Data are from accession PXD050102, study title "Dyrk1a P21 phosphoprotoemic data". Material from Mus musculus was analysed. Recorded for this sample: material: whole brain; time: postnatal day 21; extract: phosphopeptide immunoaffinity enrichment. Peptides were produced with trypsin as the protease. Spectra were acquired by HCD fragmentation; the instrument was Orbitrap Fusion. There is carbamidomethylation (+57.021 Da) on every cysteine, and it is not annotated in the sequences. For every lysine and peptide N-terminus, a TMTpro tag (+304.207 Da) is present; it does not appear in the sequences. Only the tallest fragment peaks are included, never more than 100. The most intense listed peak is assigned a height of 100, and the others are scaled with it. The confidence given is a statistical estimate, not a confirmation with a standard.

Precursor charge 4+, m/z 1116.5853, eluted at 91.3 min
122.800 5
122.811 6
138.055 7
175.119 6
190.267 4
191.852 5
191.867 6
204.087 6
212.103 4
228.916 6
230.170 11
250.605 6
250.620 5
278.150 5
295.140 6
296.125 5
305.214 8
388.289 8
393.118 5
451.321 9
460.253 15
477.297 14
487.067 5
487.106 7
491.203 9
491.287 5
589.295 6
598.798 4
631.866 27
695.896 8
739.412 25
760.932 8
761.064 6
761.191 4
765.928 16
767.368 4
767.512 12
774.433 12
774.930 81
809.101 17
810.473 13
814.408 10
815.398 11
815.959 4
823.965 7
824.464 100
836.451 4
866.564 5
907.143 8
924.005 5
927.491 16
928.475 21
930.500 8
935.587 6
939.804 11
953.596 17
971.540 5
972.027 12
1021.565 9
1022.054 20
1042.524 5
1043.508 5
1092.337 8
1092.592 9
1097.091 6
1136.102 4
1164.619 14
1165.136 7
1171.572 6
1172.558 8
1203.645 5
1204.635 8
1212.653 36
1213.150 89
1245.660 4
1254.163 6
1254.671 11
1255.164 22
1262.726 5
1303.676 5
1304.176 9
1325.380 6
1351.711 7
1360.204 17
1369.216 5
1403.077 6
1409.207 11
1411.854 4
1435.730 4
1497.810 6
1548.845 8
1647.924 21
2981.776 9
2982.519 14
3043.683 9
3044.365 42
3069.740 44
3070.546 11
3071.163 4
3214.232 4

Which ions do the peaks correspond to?
- y1, 175.12
- y4, 460.25
- y5, 589.30
- y7, 814.41
- y8, 927.49
- y9, 1042.52
- y10, 1171.57
- y15(2+), 1021.57
- y19(2+), 1212.65
- b2, 866.56
- b3, 953.60
- b3(2+), 477.30
- b6, 1262.73
- b6(2+), 631.87
- b7(2+), 695.90
- b8(2+), 739.41
- b9, 1548.85
- b9(2+), 774.93
- b10, 1647.92
- b10(2+), 824.46
- y19-H2O(2+), 1203.65
- y20-H3PO4(2+), 1254.16
- b3-H2O, 935.59
- b9-H2O(2+), 765.93
- b10-NH3(2+), 815.96
- b13-H3PO4(2+), 971.54
- int PNT(+79.97), 393.12
- tag ion, 305.21
- y19(2+)+i, 1213.15
- y20-H3PO4(2+)+i, 1254.67
- y20-H3PO4(2+)+2i, 1255.16

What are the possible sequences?
EKSPPDQSAVPNT(+79.97)PPSTPVKLEEDLPQEPTSR (0.85); alternatively EKSPPDQSAVPNTPPST(+79.97)PVKLEEDLPQEPTSR (0.05)

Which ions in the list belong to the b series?
b2, b3, b6, b7, b8, b9 and b10.

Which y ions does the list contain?
y1, y4, y5, y7, y8, y9, y10, y15 and y19.

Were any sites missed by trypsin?
Yes: after K2 and K20 (2 in all).